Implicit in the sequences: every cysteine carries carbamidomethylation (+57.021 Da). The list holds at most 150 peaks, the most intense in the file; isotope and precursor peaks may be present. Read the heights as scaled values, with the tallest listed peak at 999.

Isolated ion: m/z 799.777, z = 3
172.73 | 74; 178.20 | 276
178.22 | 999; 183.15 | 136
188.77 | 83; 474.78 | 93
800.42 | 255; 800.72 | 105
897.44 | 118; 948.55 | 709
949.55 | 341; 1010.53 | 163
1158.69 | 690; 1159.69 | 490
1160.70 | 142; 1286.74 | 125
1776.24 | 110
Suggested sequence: GPK[GG]GEAVGSITQPLPSSYLIIR
Probability correct: 60%
Measured neutral mass: 2396.309 Da
Peak labels: 948.55 -> y8 | 1158.69 -> y10 | 1159.69 -> y10 M+1 | 949.55 -> y8 M+1 | 1010.53 -> b10 | 1160.70 -> y10 M+2 | 1286.74 -> y11 | 897.44 -> b9 | 474.78 -> y8++

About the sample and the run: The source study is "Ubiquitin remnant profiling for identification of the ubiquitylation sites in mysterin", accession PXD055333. The sample was taken from Homo sapiens. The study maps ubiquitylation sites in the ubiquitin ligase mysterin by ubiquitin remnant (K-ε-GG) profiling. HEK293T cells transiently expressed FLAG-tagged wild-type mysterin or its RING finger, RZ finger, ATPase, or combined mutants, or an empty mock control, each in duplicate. The sample: strain: HEK293T; material: cells; genotype: mysterin wild type overexpression; extract: K-ε-GG ubiquitin remnant peptide enrichment. The proteins had been digested by trypsin. Mass spectrometer Orbitrap Fusion Lumos, fragmentation HCD.